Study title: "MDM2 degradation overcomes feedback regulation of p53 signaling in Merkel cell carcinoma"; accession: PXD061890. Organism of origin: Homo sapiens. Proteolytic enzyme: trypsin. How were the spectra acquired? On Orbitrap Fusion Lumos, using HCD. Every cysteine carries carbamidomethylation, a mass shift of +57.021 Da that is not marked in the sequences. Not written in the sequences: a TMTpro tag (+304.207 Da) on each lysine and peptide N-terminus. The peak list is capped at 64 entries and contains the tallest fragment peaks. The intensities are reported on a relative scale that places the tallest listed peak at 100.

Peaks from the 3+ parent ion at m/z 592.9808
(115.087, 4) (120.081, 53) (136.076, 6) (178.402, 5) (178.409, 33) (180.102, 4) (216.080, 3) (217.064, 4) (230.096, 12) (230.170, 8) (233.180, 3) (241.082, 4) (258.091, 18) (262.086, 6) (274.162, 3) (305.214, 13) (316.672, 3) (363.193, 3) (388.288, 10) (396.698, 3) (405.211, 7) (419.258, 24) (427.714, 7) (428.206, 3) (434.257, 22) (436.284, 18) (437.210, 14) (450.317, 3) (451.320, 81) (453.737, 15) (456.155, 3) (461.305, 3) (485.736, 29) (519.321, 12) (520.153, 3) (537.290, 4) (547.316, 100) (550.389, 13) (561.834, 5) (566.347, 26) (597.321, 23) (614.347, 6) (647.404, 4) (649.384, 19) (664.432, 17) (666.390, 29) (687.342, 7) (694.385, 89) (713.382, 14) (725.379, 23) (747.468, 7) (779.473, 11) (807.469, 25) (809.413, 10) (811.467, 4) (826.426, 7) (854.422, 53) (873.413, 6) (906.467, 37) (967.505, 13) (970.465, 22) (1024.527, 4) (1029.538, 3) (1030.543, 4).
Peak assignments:
* 451.32 = y1
* 566.35 = y2
* 713.38 = y3
* 873.41 = y4
* 437.21 = y4²⁺
* 970.47 = y5
* 485.74 = y5²⁺
* 419.26 = b1
* 547.32 = b2
* 694.39 = b3
* 807.47 = b4
* 649.38 = y3-CH4SO
* 809.41 = y4-CH4SO
* 405.21 = y4-CH4SO²⁺
* 428.21 = y4-H2O²⁺
* 906.47 = y5-CH4SO
* 453.74 = y5-CH4SO²⁺
* 519.32 = a2
* 666.39 = a3
* 779.47 = a4
* 230.10 = int PC-CO
* 258.09 = int PC
* 520.15 = int PCM(ox)D
* 120.08 = imm F
* 305.21 = intact tag
Best match: NQFIPCM(ox)DK, probability 99%
Elemental formula: C65[13C]14H127N15[15N]4O22S2
Calculated monoisotopic mass: 1775.9196 Da
Share of listed intensity explained: 66%
Bond coverage: 8 of 8
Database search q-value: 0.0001
Protein's organism: Homo sapiens
Observed mass: 1775.921 Da